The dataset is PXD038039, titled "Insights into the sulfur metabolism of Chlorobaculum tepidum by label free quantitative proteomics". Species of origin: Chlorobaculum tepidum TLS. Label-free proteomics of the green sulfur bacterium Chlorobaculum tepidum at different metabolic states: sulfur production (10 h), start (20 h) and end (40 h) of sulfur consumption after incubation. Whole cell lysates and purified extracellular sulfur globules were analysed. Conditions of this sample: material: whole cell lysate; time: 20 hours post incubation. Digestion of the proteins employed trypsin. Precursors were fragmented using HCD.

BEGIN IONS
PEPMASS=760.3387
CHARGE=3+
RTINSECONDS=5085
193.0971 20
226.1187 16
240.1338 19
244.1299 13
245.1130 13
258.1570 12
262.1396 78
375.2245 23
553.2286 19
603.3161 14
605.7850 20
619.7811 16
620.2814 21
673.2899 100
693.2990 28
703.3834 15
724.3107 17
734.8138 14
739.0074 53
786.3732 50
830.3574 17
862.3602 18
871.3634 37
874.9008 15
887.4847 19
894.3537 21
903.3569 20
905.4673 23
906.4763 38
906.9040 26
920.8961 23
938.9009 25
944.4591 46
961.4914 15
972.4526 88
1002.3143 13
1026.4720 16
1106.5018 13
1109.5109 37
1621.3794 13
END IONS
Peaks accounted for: 262.14 (y2), 375.22 (y3), 258.16 (b2), 673.29 (b6), 786.37 (b7), 972.45 (b8), 1109.51 (b9), 619.78 (b10^2), 693.30 (b11^2), 903.36 (b15^2), 244.13 (y2-18), 245.11 (y2-17), 1106.50 (y10-64), 894.35 (b15-18^2), 944.46 (a8), 739.01 (p-64^3), 620.28 (b10^2 isotope)
Likeliest peptide: TREGNDLWHEM[Oxidation]M[Oxidation]ESGVIDK
P(correct): 99%
PTMs: oxidation on M11 and oxidation on M12
Explained intensity: 58%
Bonds covered: 10 of 18
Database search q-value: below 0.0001
Protein match: ATP synthase subunit beta 2 (atpD2, Q8KAC9)
Residues: 185-203
Taxon: Chlorobaculum tepidum